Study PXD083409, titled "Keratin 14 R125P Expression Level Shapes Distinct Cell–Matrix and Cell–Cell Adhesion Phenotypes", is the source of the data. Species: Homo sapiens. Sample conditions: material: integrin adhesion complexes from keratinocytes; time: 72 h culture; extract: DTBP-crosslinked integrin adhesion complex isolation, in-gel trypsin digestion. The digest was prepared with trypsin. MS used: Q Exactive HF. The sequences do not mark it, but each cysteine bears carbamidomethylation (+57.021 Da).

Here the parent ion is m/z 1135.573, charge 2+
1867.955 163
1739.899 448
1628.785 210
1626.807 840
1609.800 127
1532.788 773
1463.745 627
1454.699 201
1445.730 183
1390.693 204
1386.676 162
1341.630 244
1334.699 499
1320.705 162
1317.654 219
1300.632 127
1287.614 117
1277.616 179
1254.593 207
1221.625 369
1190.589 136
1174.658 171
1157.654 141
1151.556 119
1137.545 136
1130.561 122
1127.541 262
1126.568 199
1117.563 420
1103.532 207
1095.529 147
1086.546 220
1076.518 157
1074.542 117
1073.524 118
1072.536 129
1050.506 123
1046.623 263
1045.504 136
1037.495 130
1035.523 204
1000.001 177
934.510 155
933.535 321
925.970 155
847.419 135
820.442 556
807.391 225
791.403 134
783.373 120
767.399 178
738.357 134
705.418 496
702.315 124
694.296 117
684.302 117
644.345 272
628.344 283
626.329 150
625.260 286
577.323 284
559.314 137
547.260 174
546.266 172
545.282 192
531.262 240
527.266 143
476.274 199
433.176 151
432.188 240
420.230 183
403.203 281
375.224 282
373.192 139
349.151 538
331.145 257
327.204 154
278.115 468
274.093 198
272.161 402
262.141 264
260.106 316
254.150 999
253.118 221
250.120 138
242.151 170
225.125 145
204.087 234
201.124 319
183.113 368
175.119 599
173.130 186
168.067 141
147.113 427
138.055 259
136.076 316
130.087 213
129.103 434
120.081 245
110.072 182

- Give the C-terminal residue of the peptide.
  Lysine, i.e. K.

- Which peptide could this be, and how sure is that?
  VTAMQLYECQLIDKTTLDK
Estimated confidence: secure
Lower-ranked matches: none

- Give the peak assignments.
  147.113 = y(1) | 262.141 = y(2) | 375.224 = y(3) | 476.274 = y(4) | 577.323 = y(5) | 705.418 = y(6) | 820.442 = y(7) | 933.535 = y(8) | 1046.623 = y(9) | 1174.658 = y(10) | 1334.699 = y(11) | 1463.745 = y(12) | 1626.807 = y(13) | 1739.899 = y(14) | 1867.955 = y(15) | 1000.001 = y(16) 2+ | 1035.523 = y(17) 2+ | 201.124 = b(2) | 272.161 = b(3) | 403.203 = b(4) | 531.262 = b(5) | 644.345 = b(6) | 847.419 = b(14) 2+ | 129.103 = y(1)-H2O | 130.087 = y(1)-NH3 | 559.314 = y(5)-H2O | 1157.654 = y(10)-NH3 | 1445.730 = y(12)-H2O | 1609.800 = y(13)-NH3 | 925.970 = y(15)-NH3 2+ | 183.113 = b(2)-H2O | 254.150 = b(3)-H2O | 626.329 = b(6)-H2O | 173.130 = a(2) | 1126.568 = prec-H2O 2+ | 242.151 = internal QL | 260.106 = internal MQ | 331.145 = internal AMQ | 373.192 = internal MQL | 136.076 = immonium Y

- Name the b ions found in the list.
  b2, b3, b4, b5, b6 and b14.

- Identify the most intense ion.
  It is b(3)-H2O at m/z 254.150: the first 3 residues (VTA), charge 1+ after loss of water.

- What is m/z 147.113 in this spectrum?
  m/z 147.113 represents y(1), namely the last residue (K), charge 1+.

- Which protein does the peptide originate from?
  Desmoplakin (DSP, P15924), residues 1975 to 1993.